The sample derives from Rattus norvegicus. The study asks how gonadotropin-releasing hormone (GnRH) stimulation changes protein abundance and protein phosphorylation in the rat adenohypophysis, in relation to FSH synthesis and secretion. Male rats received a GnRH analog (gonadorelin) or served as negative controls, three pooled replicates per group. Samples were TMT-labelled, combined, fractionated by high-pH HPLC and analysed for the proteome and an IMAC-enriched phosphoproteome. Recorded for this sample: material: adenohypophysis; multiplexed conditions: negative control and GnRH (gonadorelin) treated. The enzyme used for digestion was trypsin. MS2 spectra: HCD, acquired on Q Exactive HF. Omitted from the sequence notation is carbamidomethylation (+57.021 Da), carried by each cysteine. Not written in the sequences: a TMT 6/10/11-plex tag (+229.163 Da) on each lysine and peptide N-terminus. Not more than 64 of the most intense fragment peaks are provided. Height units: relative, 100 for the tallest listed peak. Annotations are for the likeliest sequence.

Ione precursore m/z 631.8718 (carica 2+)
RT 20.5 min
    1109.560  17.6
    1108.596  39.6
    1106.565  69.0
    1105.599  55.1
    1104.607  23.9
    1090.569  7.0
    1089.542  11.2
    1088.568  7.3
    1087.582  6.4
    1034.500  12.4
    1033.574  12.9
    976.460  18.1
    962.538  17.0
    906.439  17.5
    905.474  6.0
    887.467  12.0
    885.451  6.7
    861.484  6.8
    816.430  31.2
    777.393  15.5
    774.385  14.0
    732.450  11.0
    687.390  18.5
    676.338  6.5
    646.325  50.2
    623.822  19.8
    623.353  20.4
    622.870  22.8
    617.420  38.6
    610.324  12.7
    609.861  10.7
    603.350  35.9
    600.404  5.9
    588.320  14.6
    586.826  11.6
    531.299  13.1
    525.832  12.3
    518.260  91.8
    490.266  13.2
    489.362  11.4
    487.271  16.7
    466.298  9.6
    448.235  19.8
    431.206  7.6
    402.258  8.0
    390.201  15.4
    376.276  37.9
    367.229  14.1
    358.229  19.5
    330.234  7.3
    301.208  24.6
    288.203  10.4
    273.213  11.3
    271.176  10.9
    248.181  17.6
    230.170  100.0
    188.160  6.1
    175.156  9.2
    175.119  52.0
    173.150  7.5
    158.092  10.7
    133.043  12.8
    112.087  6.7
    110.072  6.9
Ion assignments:
| m/z | ion |
|---|---|
| 376.276 | y1 |
| 489.362 | y2 |
| 617.420 | y3 |
| 732.450 | y4 |
| 861.484 | y5 |
| 962.538 | y6 |
| 301.208 | b1 |
| 402.258 | b2 |
| 531.299 | b3 |
| 646.325 | b4 |
| 774.385 | b5 |
| 887.467 | b6 |
| 273.213 | a1 |
| 622.870 | parent-18^2+ |
| 623.353 | parent-17^2+ |
| 230.170 | whole tag |
Proposed sequence: ATEDQLK, 99%
Elemental formula: C49[13C]8H97N11[15N]2O18
Explained intensity: 31%
Bond coverage: 6 of 6
Protein: Albumin (Alb, P02770)
Location: 563-569
Protein's organism: Rattus norvegicus